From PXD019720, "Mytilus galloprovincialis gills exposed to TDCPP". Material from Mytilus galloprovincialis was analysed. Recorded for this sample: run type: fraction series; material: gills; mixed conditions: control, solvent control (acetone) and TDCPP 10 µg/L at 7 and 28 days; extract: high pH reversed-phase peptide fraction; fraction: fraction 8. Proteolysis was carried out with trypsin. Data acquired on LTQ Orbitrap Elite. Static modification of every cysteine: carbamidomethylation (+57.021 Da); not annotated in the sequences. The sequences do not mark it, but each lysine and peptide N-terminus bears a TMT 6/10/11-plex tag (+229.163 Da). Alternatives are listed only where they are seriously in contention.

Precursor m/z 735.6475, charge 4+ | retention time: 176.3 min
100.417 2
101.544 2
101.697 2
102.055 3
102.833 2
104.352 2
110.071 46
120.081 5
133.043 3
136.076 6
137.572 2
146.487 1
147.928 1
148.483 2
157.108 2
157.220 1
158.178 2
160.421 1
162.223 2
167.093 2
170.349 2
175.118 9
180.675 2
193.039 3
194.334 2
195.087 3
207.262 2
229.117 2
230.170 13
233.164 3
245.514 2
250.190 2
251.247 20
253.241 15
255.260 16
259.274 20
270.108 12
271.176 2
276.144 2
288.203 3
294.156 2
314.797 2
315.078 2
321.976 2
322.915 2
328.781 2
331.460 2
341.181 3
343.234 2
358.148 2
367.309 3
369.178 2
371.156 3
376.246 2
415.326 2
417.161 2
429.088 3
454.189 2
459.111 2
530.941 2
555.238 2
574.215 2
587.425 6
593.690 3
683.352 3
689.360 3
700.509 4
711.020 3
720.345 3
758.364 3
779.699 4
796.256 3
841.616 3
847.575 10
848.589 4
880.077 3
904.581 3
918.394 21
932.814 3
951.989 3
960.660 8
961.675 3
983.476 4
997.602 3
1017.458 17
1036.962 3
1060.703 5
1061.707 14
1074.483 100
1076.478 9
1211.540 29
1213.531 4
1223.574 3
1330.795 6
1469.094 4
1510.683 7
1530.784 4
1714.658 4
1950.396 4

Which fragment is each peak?
175.118: y1 +R | 288.203: y2 +L | 758.364: y5 +CYF | 918.394: y6 +C | 1017.458: y7 +V | 1074.483: y8 +G | 1211.540: y9 +H | 1510.683: y12 +EGL | 587.425: b1 +K | 700.509: b2 +L | 847.575: b3 +F | 960.660: b4 +I | 1061.707: b5 +T | 1330.795: b8 +PGD | 157.108: y1-18 | 271.176: y2-17 | 167.093: int HG-28 | 195.087: int HG | 229.117: int VE | 270.108: int PGD | 294.156: int HGV | 371.156: int TPGD | 555.238: int PGDVEG | 102.055: immonium E | 110.071: immonium H | 120.081: immonium F | 133.043: immonium C(cam) | 136.076: immonium Y | 230.170: cleaved tag

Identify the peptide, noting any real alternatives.
* KLFITPGDVEGLHGVCCYFLR: 0.99

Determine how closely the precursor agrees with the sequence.
The calculated m/z comes out at 735.6474, for an error of +0.2 ppm.

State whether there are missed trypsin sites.
1, namely after K1.

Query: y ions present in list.
y1, y2, y5, y6, y7, y8, y9 and y12.